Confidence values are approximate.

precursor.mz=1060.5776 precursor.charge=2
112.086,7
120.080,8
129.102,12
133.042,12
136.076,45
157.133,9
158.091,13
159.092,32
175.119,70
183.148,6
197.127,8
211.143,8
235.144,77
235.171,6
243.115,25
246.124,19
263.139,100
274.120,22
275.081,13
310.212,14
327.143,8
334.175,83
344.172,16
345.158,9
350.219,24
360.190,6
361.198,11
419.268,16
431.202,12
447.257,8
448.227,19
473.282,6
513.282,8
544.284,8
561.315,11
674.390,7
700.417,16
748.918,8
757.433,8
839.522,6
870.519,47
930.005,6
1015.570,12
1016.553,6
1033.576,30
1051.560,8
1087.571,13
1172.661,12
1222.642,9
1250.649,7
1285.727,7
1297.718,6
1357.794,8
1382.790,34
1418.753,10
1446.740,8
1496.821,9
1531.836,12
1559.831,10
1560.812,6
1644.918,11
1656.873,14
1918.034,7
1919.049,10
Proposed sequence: YVAIC(+57.02)NPLRYPVLISWR
Match probability: 0.99
Alternatives: none in contention
Modified residues: carbamidomethylation on C5
Molecular formula: C100H154N26O23S
Monoisotopic mass: 2119.1401 Da
Bonds covered: 12 of 16
Observed mass: 2119.141 Da
Order not fixed by the main ion series: Y1-V2, P7-R9, P11-V12
Fragment matches: R-NH3 immonium = 112.086, C(cam) immonium = 133.042, Y immonium = 136.076, y1-NH3 = 158.091, W immonium = 159.092, y1 = 175.119, int. PL-CO = 183.148, int. PV = 197.127, int. PL = 211.143, a2 = 235.144, int. IC(+57.02)-CO = 246.124, b2 = 263.139, int. IC(+57.02) = 274.120, int. C(+57.02)N = 275.081, int. PVL = 310.212, b3 = 334.175, y2-NH3 = 344.172, int. AIC(+57.02) = 345.158, int. YPV = 360.190, y2 = 361.198, y3-NH3 = 431.202, b4 = 447.257, y3 = 448.227, b9++ = 544.284, y4 = 561.315, y5 = 674.390, y11++ = 700.417, y12-NH3++ = 748.918, y12++ = 757.433, y7 = 870.519, y8-H2O = 1015.570, y8-NH3 = 1016.553, y8 = 1033.576, precursor-H2O++ = 1051.560, b9 = 1087.571, y9-NH3 = 1172.661, a10 = 1222.642, b10 = 1250.649, y10-NH3 = 1285.727, y11-NH3 = 1382.790, a12 = 1418.753, b12 = 1446.740, y12-NH3 = 1496.821, a13 = 1531.836, b13 = 1559.831, y13-NH3 = 1656.873

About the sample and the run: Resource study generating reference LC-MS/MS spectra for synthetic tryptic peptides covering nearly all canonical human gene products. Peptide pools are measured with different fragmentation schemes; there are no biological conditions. Precursor fragmentation: HCD. Sample: chemically synthesised peptides.